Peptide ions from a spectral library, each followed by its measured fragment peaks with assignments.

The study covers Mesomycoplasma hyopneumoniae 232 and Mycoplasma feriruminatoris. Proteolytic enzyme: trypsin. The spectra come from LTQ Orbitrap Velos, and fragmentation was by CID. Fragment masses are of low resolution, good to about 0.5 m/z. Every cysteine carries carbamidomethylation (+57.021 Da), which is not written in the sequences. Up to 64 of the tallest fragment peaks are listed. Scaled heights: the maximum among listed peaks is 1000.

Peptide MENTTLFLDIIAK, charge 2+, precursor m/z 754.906
261.11 <74> [b2];
327.15 <31>;
331.26 <24> [y3];
375.14 <41> [b3];
412.16 <21>;
444.31 <73> [y4];
458.21 <34> [b4-H2O];
476.14 <57> [b4];
514.23 <20>;
515.25 <21>;
523.30 <39>;
524.30 <27>;
541.24 <80> [y5-H2O];
542.26 <36>;
543.33 <23>;
559.25 <326> [y5 or b5-H2O];
560.33 <76>;
577.10 <75> [b5];
606.70 <47>;
607.47 <25>;
615.76 <125> [y11-H2O++];
616.46 <83>;
654.33 <118> [y6-H2O];
655.35 <47>;
662.68 <32>;
672.32 <520> [y6];
673.32 <208> [y6 13C];
680.66 <24>;
683.38 <53>;
689.12 <26>;
690.29 <82> [b6];
691.37 <28> [b6 13C];
719.05 <46>;
724.08 <65>;
728.15 <53>;
801.31 <31>;
802.38 <29>;
819.49 <1000> [y7];
820.45 <371> [y7 13C];
821.37 <24>;
837.33 <38> [b7];
932.55 <610> [y8];
933.51 <293> [y8 13C];
934.28 <34>;
950.47 <29> [b8];
1033.62 <288> [y9];
1034.60 <127> [y9 13C];
1047.66 <21>;
1065.41 <34> [b9];
1066.40 <25> [b9 13C];
1098.73 <25>;
1099.69 <23>;
1134.66 <120> [y10];
1135.67 <55> [y10 13C];
1178.62 <35> [b10];
1179.55 <27> [b10 13C];
1230.87 <55>;
1231.79 <56>;
1232.80 <20>;
1248.82 <214> [y11];
1249.72 <112> [y11 13C];
1274.69 <25> [b11-NH3];
1291.80 <27>;
1292.79 <22>
P(correct): 99%

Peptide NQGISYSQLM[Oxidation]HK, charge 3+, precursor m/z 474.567
209.07 <19>;
226.09 <42> [b2-NH3];
233.15 <11>;
234.11 <18>;
243.12 <52> [b2];
261.10 <16>;
266.08 <20>;
336.56 <11>;
347.17 <11>;
351.19 <30>;
354.01 <11>;
359.27 <11>;
371.34 <15>;
379.32 <13>;
380.40 <47> [y6++];
408.46 <14>;
409.49 <11>;
413.39 <13>;
424.02 <27>;
425.12 <15>;
429.52 <12>;
430.49 <39>;
431.13 <63>;
432.22 <12>;
433.36 <15>;
434.31 <30>;
435.63 <19>;
436.52 <75>;
438.50 <17>;
441.92 <114>;
443.55 <88>;
444.48 <13>;
445.31 <18>;
446.09 <24>;
447.45 <35>;
448.28 <32>;
449.12 <22>;
461.92 <14>;
505.40 <242> [y8++];
506.34 <17>;
544.27 <35> [y4];
553.47 <15>;
558.49 <36>;
562.06 <92> [y9++];
574.52 <11>;
581.61 <12>;
590.53 <1000> [y10++];
591.36 <96>;
608.64 <21>;
609.53 <11>;
611.41 <12>;
618.04 <57>;
629.46 <22>;
630.56 <14>;
637.74 <17>;
646.04 <48>;
654.56 <36>;
659.57 <60>;
672.49 <12>;
688.45 <77>;
689.53 <18>;
698.39 <11>;
759.51 <14>;
817.49 <40>
P(correct): 99%